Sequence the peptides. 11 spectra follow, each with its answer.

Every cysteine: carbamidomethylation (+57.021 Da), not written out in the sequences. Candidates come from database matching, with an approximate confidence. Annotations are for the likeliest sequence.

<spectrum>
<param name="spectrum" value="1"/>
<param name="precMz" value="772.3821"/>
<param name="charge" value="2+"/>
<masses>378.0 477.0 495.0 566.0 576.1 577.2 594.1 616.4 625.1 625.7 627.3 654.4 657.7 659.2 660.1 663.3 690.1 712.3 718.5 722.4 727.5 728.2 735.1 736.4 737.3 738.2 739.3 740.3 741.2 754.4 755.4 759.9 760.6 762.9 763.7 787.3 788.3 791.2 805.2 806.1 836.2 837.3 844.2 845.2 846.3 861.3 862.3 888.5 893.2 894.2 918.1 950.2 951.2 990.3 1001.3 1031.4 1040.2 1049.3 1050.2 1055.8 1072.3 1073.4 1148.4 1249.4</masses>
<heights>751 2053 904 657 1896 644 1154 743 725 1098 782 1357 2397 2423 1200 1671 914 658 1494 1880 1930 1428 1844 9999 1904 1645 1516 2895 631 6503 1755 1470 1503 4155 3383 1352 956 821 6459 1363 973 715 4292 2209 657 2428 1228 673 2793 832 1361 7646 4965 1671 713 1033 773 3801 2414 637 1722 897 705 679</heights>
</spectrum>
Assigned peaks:
735.1: y7
836.2: y8 +T
893.2: y9 +G
950.2: y10 +G
1049.3: y11 +V
1148.4: y12 +V
1249.4: y13 +T
625.1: y13^2+
495.0: b4
594.1: b5 +V
1031.4: y11-H2O
378.0: b3-H2O
477.0: b4-H2O
576.1: b5-H2O
690.1: b7-H2O
791.2: b8-H2O
762.9: precursor-H2O^2+
577.2: b5-H2O isotope
894.2: y9 isotope
951.2: y10 isotope
1050.2: y11 isotope
Suggested sequence: YMTVVGGTGDFLGAR (prob. 99%)
Modifications: none
Mass error: -0.3 ppm
Residues whose order the peaks leave open: Y1-M2, G9-R15

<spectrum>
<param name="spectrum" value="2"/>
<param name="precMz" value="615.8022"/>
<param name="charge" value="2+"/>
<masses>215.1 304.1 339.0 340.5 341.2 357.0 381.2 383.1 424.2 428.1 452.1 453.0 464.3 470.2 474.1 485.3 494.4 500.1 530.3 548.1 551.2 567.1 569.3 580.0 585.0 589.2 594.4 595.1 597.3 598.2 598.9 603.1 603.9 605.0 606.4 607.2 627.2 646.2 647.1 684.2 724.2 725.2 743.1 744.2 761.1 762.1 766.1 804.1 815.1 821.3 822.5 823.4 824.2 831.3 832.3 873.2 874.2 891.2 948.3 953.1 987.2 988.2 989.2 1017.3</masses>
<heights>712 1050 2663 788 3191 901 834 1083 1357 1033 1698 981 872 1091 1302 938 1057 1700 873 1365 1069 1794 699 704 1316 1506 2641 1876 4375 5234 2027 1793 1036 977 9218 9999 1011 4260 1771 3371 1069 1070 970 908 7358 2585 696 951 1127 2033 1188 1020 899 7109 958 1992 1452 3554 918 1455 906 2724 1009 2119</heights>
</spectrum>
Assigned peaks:
304.1: y2 +ER
474.1: y4 +GI
589.2: y5 +D
646.2: y6 +G
761.1: y7 +D
381.2: y7^2+
988.2: y9 +NL
551.2: y10^2+ +I
357.0: b3 +EIN
470.2: b4 +L
585.0: b5 +D
743.1: y7-H2O
339.0: b3-H2O
452.1: b4-H2O
567.1: b5-H2O
215.1: a2
606.4: precursor-H2O^2+
647.1: y6 isotope
762.1: y7 isotope
989.2: y9 isotope
Suggested sequence: EINLDGDGIER (prob. 99%)
Modifications: none
Mass error: +0.9 ppm
Residues whose order the peaks leave open: G8-I9, E10-R11

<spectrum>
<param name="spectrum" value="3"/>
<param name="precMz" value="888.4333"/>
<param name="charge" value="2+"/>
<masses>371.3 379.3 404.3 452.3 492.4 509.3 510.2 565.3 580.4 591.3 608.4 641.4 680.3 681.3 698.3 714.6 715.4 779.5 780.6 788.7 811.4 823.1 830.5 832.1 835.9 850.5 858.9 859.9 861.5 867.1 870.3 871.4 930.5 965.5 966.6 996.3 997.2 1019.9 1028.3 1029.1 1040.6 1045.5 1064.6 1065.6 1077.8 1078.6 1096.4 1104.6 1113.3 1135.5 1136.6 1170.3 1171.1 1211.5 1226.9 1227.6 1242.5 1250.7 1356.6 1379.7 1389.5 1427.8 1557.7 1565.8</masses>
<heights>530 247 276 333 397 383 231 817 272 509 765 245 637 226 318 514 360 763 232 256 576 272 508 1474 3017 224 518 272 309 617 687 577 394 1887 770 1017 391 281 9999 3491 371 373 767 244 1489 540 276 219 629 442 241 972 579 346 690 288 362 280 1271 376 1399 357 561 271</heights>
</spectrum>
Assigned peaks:
452.3: y3 +YNR
565.3: y4 +I
680.3: y5 +D
779.5: y6 +V
965.5: y7 +W
1064.6: y8 +V
1135.5: y9 +A
1250.7: y10 +D
1379.7: y11 +E
1565.8: y13 +GE
832.1: y14^2+ +P
641.4: b6
811.4: b8 +AV
1096.4: b10 +WV
1211.5: b11 +D
379.3: b4-H2O
681.3: y5 isotope
780.6: y6 isotope
966.6: y7 isotope
1065.6: y8 isotope
1136.6: y9 isotope
Suggested sequence: LPGEEDAVWVDIYNR (prob. 99%)
Modifications: none
Mass error: -0.3 ppm
Residues whose order the peaks leave open: G3-E4, Y13-R15

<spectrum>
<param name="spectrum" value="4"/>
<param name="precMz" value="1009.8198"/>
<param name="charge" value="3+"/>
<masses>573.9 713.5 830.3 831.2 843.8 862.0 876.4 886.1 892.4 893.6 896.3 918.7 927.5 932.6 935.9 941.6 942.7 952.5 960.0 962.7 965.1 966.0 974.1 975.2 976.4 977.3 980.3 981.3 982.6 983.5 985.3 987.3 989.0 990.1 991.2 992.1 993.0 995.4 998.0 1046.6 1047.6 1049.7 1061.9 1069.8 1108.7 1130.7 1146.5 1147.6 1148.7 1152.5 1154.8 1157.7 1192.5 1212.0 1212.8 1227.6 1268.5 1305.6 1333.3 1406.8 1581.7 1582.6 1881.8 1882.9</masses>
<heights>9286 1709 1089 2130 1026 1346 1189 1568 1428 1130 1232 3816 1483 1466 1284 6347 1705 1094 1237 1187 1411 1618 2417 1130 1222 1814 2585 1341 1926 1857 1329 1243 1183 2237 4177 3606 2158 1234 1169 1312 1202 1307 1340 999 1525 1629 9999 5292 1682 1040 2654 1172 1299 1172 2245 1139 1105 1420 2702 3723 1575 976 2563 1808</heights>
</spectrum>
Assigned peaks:
952.5: y9
1049.7: y10 +P
1146.5: y11 +P
573.9: y11^2+
918.7: y18^2+
982.6: y19^2+ +Q
1061.9: y21^2+ +TG
1154.8: y23^2+ +DA
1212.0: y24^2+ +D
1333.3: y26^2+ +EL
1406.8: y27^2+ +F
1192.5: b11
892.4: b17^2+
1881.8: b18 +V
941.6: b18^2+
990.1: b19^2+ +P
1227.6: y12-H2O
1147.6: y11 isotope
1882.9: b18 isotope
Suggested sequence: SQFELDDATGQPHLVSGVPPDAFSATGQR (prob. 90%)
Modifications: none
Mass error: +0.2 ppm
Residues whose order the peaks leave open: S1-Q2, E4-L5, D7-A8, T9-G10, P12-G17, D21-R29

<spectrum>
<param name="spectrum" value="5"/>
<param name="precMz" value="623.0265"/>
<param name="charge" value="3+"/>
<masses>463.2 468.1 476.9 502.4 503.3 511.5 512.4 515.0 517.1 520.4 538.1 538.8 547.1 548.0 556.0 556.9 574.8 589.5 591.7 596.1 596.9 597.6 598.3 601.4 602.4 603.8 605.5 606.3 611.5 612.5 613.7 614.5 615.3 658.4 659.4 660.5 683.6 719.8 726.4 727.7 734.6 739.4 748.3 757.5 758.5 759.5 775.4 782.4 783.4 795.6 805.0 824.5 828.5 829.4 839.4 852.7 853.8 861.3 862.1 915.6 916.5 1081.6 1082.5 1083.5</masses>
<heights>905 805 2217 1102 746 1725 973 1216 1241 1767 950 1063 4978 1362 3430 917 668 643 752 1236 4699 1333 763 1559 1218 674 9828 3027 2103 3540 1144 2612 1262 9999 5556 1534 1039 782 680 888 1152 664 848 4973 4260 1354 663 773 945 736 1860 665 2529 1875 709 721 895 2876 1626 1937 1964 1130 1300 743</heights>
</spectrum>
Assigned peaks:
502.4: y4
601.4: y5 +V
658.4: y6 +G
757.5: y7 +V
828.5: y8 +A
915.6: y9 +S
515.0: y10^2+ +L
839.4: b8
476.9: b9^2+ +L
520.4: b10^2+ +S
556.0: b11^2+ +A
605.5: b12^2+ +V
683.6: b14^2+ +GV
511.5: b10-H2O^2+
547.1: b11-H2O^2+
795.6: b16-H2O^2+
861.3: b17^2+ or y17-H2O^2+
659.4: y6 isotope
Suggested sequence: KPNTNGLNLSAVGVELLK (prob. 99%)
Modifications: none
Mass error: +0.1 ppm
Residues whose order the peaks leave open: K1-N8, E15-K18

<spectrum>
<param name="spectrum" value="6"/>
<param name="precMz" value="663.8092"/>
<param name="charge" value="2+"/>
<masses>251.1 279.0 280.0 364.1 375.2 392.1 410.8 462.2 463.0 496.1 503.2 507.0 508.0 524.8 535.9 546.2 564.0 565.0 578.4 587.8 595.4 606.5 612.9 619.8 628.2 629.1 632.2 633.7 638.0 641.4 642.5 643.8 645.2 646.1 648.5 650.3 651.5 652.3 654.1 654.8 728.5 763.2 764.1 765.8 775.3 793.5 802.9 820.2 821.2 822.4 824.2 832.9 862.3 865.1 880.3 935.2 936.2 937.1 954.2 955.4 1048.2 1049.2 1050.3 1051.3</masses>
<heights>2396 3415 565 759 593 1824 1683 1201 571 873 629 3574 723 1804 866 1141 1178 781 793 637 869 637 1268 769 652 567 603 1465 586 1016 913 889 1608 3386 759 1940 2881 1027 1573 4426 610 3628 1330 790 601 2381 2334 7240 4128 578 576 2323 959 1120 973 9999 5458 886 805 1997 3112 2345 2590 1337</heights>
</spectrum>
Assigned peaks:
462.2: y3 +TWR
820.2: y6 +PNF
410.8: y6^2+
935.2: y7 +D
1048.2: y8 +I
524.8: y8^2+
279.0: b2 +DY
392.1: b3 +I
507.0: b4 +D
865.1: b7 +PNF
251.1: a2
364.1: a3
654.8: precursor-H2O^2+
508.0: b4 isotope
821.2: y6 isotope
936.2: y7 isotope
1049.2: y8 isotope
Suggested sequence: DYIDPNFTWR (prob. 98%)
Modifications: none
Mass error: -0.2 ppm
Residues whose order the peaks leave open: D1-Y2, P5-F7, T8-R10

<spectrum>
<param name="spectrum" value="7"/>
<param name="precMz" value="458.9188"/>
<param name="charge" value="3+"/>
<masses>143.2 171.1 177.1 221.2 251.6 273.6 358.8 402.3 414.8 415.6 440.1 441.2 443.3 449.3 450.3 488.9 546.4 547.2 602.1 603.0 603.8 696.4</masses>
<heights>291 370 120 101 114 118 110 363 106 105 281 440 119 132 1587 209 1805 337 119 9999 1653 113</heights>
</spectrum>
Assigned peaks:
488.9: y8^2+
603.0: y10^2+ +LD
402.3: y10^3+
440.1: y11^3+ +L
171.1: b2 +GL
143.2: a2
546.4: b5 or y9^2+
Suggested sequence: GLLDFIGVFHEK (prob. 90%)
Modifications: none
Mass error: +0.2 ppm
Residues whose order the peaks leave open: L3-D4, F5-K12

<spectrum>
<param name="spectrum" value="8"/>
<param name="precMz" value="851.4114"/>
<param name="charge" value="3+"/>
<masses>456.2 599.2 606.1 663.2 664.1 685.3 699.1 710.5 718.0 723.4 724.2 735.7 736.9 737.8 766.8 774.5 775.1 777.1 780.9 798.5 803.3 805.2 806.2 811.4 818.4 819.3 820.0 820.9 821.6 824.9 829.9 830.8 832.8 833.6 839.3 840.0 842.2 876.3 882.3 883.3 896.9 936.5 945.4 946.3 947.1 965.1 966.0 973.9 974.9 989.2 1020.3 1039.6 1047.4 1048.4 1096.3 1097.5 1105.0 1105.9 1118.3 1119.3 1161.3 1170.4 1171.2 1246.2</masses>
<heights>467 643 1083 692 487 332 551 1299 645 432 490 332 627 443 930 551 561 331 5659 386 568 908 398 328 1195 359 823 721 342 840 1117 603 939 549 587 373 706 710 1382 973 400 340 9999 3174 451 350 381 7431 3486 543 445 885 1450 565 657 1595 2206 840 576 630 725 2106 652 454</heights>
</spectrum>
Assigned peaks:
805.2: y7
876.3: y8 +A
723.4: y13^2+
766.8: y14^2+ +S
896.9: y16^2+ +PY
945.4: y17^2+ +P
973.9: y18^2+ +G
1047.4: y19^2+ +M[+15.9949]
1105.0: y20^2+ +D
1170.4: y21^2+ +M
780.9: y21^3+
818.4: y22^3+ +L
606.1: b5
663.2: b6 +G
1020.3: b9 +PPY
829.9: b15-H2O^2+
806.2: y7 isotope
Suggested sequence: VLMDM[+15.9949]GPPYSNNVELASFHTVSK (prob. 90%); alternatively VLM[+15.9949]DMGPPYSNNVELASFHTVSK (prob. 10%)
Positional isomers that this scan does not fully resolve.
Modifications: oxidation on M5
Mass error: +1.4 ppm
Residues whose order the peaks leave open: P8-Y9, N11-L15, S17-K23

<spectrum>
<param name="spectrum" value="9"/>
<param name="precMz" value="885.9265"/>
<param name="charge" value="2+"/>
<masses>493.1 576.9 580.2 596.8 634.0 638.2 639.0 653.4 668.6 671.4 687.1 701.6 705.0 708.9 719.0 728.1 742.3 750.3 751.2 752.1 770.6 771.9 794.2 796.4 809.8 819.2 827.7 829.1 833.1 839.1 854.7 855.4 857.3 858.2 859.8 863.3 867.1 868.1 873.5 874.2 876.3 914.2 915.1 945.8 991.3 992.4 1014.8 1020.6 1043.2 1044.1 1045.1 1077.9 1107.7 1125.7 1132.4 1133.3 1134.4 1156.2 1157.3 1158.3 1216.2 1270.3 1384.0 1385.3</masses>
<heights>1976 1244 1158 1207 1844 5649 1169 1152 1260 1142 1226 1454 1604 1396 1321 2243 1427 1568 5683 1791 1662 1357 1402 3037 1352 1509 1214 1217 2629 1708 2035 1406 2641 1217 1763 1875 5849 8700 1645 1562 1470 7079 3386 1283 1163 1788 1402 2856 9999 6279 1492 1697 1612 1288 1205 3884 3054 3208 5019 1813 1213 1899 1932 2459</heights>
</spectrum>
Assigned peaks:
638.2: y5
751.2: y6 +I
914.2: y7 +Y
1043.2: y8 +E
1156.2: y9 +L
728.1: b7
1133.3: b10 +EYI
857.3: b8 or y14^2+
752.1: y6 isotope
915.1: y7 isotope
1044.1: y8 isotope
1134.4: b10 isotope
Suggested sequence: GESLDLLEYIDDNFK (prob. 90%)
Modifications: none
Mass error: +1.4 ppm
Residues whose order the peaks leave open: G1-L6, D11-K15

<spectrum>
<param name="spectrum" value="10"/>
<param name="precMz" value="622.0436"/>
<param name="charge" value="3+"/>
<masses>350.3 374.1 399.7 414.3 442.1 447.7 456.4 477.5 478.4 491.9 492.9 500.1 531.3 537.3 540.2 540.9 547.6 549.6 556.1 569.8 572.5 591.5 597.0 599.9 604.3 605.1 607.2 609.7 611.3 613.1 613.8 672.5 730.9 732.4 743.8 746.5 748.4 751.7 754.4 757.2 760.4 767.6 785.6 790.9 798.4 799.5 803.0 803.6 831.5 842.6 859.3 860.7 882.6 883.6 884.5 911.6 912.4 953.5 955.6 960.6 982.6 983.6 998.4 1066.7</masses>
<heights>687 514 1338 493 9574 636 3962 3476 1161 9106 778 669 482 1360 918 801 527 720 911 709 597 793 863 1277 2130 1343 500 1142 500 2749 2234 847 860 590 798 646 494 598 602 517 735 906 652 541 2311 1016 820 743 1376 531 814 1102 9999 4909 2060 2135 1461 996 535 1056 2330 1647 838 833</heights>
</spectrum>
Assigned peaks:
672.5: y6
785.6: y7 +L
882.6: y8 +P
442.1: y8^2+
953.5: y9 +A
477.5: y9^2+
1066.7: y10 +L
500.1: b5
798.4: b8 +QVA
911.6: b9 +L
456.4: b9^2+
982.6: b10 +A
491.9: b10^2+
597.0: b12^2+ +PL
803.0: b16^2+
611.3: b6-NH3
767.6: b15^2+ or y7-H2O
799.5: b8 isotope
883.6: y8 isotope
912.4: b9 isotope
983.6: b10 isotope
Suggested sequence: IGIESQVALAPLVEIALK (prob. 90%)
Modifications: none
Mass error: +0.5 ppm
Residues whose order the peaks leave open: I1-S5, Q6-A8, V13-A16, L17-K18

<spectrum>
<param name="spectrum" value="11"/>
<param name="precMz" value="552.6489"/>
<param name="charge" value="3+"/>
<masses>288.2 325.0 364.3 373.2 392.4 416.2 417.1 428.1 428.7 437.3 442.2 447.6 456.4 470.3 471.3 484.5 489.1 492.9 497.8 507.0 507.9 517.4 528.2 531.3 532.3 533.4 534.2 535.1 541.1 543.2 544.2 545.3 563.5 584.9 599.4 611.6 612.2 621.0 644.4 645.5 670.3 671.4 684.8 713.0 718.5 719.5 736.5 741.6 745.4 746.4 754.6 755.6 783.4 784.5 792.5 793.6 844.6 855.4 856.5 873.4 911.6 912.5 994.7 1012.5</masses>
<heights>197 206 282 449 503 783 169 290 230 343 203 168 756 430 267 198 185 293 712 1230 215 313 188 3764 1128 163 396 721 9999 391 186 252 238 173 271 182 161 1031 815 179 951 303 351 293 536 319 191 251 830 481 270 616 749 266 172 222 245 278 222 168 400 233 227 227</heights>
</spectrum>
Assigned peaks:
416.2: y4
531.3: y5 +D
644.4: y6 +L
745.4: y7 +T
373.2: y7^2+
437.3: y8^2+ +Q
470.3: b4
599.4: b5 +E
670.3: b6 +A
783.4: b7 +L
392.4: b7^2+
911.6: b8 +Q
456.4: b8^2+
1012.5: b9 +T
507.0: b9^2+
563.5: b10^2+ +L
621.0: b11^2+ +D
417.1: y4 isotope
532.3: y5 isotope
645.5: y6 isotope
671.4: b6 isotope
746.4: y7 isotope
784.5: b7 isotope
912.5: b8 isotope
Suggested sequence: KDLIEALQTLDGALR (prob. 99%)
Modifications: none
Mass error: -0.3 ppm
Residues whose order the peaks leave open: K1-I4, G12-R15

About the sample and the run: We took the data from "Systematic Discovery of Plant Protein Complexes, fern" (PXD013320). Source organism: Ceratopteris richardii. Proteins were subjected to digestion with trypsin. Acquisition instrument: Orbitrap Fusion. MS2 resolution: low (0.5 m/z tolerance).